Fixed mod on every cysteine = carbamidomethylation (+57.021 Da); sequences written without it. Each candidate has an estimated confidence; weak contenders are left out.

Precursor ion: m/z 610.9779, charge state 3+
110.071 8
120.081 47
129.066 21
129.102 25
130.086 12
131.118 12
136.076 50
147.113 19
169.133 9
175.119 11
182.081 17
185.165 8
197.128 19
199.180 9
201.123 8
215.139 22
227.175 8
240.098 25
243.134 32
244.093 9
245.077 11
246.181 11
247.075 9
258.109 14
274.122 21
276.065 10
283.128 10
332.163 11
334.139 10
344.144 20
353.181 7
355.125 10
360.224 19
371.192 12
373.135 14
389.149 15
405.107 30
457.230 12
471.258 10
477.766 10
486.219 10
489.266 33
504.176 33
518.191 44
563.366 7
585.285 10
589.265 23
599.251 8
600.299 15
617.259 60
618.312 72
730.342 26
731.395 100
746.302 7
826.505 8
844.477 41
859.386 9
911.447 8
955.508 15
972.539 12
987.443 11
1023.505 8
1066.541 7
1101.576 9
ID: LCDEVIEQLLEENVK
Confidence: 99%
Mods: only the fixed ones
Calculated mass: 1829.9081 Da
Matched intensity: 75%
Residues the ladder does not order: L1-C2
Marked peaks: 129.102 is y1-H2O, 130.086 is y1-NH3, 147.113 is y1, 199.180 is int LL-CO, 215.139 is int IE-CO, 227.175 is int LL, 240.098 is int EQ-H2O, 243.134 is int IE, 244.093 is int EN, 245.077 is int DE, 246.181 is y2, 258.109 is int EQ, 274.122 is b2, 276.065 is int CD, 344.144 is int DEV, 353.181 is int IEQ-H2O, 355.125 is int EEN-H2O, 360.224 is y3, 371.192 is int IEQ, 373.135 is int EEN, 389.149 is b3, 405.107 is int CDE, 457.230 is int DEVI, 471.258 is y4-H2O, 477.766 is y8-H2O²⁺, 486.219 is int LEEN, 489.266 is y4, 504.176 is int CDEV, 518.191 is b4, 589.265 is a5, 599.251 is b5-H2O, 600.299 is y5-H2O, 617.259 is b5, 618.312 is y5, 730.342 is b6, 731.395 is y6, 844.477 is y7, 859.386 is b7, 955.508 is y8-NH3, 972.539 is y8, 987.443 is b8, 1101.576 is y9

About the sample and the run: Proteins were cut into peptides with trypsin. For these measurements the instrument was Orbitrap Exploris 480 and fragmentation was done by HCD.